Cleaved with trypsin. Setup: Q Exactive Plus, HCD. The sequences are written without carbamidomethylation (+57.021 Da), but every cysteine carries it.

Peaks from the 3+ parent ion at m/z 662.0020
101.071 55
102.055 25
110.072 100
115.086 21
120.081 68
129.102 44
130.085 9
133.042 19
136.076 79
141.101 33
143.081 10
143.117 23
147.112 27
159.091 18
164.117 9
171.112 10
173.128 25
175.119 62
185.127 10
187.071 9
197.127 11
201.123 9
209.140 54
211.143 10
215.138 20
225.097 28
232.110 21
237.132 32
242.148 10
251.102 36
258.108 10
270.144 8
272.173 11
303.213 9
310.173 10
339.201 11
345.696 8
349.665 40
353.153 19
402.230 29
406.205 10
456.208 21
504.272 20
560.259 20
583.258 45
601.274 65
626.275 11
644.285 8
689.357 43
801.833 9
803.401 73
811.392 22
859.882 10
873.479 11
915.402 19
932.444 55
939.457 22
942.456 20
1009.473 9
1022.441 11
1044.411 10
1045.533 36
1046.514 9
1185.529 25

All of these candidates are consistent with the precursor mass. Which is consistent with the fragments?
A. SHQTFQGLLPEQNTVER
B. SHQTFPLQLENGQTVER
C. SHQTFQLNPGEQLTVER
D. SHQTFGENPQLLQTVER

Option B: SHQTFPLQLENGQTVER. Matched b and y ions stand at 5 for A, 12 for B, 5 for C and 5 for D.

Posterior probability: 0.99
Annotated peaks: Imm-Q 101.071 | Imm-E 102.055 | Imm-H 110.072 | Imm-F 120.081 | int TV-CO 173.128 | y1 175.119 | int TV 201.123 | int PL 211.143 | b2 225.097 | int LQ 242.148 | int PLQ 339.201 | b6++ 349.665 | b3 353.153 | b7++ 406.205 | y4 504.272 | b5-H2O 583.258 | b5 601.274 | y6 689.357 | y7 803.401 | y8-NH3 915.402 | y8 932.444 | b8 939.457 | y9 1045.533